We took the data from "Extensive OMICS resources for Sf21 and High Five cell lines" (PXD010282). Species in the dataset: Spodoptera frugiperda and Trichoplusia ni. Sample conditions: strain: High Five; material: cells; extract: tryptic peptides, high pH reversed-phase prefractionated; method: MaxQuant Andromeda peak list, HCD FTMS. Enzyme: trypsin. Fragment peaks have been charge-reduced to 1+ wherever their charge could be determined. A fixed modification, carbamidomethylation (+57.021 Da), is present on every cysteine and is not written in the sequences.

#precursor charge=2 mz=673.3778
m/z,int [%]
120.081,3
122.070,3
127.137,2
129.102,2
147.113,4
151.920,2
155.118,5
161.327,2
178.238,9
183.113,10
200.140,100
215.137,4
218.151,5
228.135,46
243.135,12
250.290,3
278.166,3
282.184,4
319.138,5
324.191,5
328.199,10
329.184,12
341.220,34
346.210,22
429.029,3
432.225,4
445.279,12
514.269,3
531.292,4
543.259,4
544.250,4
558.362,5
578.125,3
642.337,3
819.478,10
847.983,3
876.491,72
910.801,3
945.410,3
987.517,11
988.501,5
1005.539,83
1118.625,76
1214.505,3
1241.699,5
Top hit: NLLEGFNLVQAK
Probability: 99%
Alternatives: none in contention
PTMs: none | Chemical formula: C61H100N16O18 | Source protein: 39S ribosomal protein L12, mitochondrial (LOC113494754, A0A7E5VL31) | Taxon: Trichoplusia ni | Observed mass: 1344.741 Da | Stretches of unproven order: N1-L2, F6-N7
Assigned peaks: immonium F 120.08, y1-H2O+ 129.10, y1+ 147.11, a2+ 200.14, y2+ 218.15, b2+ 228.14, int LE 243.14, b3-NH3+ 324.19, y3-H2O+ 328.20, y3-NH3+ 329.18, b3+ 341.22, y3+ 346.21, int GFNL 432.23, y4+ 445.28, y5+ 558.36, y7+ 819.48, y8+ 876.49, y9+ 1005.54, y10+ 1118.63